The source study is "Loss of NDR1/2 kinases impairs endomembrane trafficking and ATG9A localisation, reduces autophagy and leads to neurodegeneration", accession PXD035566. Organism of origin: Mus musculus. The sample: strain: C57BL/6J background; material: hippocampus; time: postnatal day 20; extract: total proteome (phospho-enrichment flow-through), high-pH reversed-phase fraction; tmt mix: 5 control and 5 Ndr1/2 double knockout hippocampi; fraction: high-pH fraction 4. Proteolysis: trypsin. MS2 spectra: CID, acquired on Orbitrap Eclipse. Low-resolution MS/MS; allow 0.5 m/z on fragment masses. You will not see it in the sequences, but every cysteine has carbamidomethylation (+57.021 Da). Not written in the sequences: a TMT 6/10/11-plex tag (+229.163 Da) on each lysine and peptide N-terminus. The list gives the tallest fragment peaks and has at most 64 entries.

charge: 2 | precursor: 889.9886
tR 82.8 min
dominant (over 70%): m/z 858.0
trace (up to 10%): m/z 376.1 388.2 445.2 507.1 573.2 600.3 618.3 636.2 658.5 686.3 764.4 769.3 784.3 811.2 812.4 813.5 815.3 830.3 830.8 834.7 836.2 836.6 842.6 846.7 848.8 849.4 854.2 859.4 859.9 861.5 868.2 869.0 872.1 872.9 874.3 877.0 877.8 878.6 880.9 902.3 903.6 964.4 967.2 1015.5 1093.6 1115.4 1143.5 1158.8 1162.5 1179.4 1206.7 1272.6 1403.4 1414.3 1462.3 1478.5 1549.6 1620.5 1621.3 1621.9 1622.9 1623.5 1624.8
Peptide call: SQQLESLQEMK
Estimated confidence: almost certain
Lower-ranked matches: none in contention
Chemical formula: C70[13C]8H133N17[15N]2O25S
Theoretical neutral mass: 1777.9650 Da
Explained intensity: 19%
Cleavages seen: 5 of 10
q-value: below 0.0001
Residues whose order the peaks leave open: S1-Q3, S6-Q8, M10-K11
Fragment matches: 507.1 y2, 573.2 b3, 636.2 y3, 686.3 b4, 815.3 b5, 874.3 a6, 880.9 prec-18^2, 964.4 y6, 1115.4 a8, 1143.5 b8, 1206.7 y8, 1272.6 b9